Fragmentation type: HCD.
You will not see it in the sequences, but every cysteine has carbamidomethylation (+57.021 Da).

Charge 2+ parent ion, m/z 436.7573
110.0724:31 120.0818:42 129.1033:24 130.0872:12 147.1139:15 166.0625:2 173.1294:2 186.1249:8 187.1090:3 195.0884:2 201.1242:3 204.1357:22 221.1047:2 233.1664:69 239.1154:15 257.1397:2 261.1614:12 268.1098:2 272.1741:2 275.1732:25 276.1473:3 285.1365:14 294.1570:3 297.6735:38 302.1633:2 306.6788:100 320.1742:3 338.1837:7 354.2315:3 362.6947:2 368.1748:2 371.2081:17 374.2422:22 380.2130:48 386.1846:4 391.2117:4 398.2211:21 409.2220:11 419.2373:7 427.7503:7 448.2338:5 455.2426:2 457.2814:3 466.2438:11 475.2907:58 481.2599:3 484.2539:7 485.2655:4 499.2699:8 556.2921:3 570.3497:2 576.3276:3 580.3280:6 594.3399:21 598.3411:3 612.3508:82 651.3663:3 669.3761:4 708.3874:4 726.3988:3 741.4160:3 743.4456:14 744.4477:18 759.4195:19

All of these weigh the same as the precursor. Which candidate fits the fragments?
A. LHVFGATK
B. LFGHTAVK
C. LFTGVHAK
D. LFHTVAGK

D. b and y ions matched: 4 for A, 9 for B, 7 for C and 15 for D.

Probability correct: 99%
Fragment ions: 110.0724 Imm-H | 120.0818 Imm-F | 129.1033 y1-H2O | 130.0872 y1-NH3 | 147.1139 y1 | 173.1294 internal TV-CO | 186.1249 y2-H2O | 187.1090 y2-NH3 | 201.1242 internal TV | 204.1357 y2 | 221.1047 internal HT-H2O | 233.1664 a2 | 239.1154 internal HT | 257.1397 internal FH-CO | 261.1614 b2 | 275.1732 y3 | 285.1365 internal FH | 297.6735 y6-H2O++ | 306.6788 y6++ | 320.1742 internal HTV-H2O | 338.1837 internal HTV | 368.1748 internal FHT-H2O | 371.2081 y7-H2O++ | 374.2422 y4 | 380.2130 y7++ | 386.1846 internal FHT | 398.2211 b3 | 409.2220 internal HTVA | 427.7503 parent-H2O++ | 457.2814 y5-H2O | 475.2907 y5 | 481.2599 b4-H2O | 499.2699 b4 | 580.3280 b5-H2O | 594.3399 y6-H2O | 598.3411 b5 | 612.3508 y6 | 651.3663 b6-H2O | 669.3761 b6 | 708.3874 b7-H2O | 726.3988 b7 | 741.4160 y7-H2O | 759.4195 y7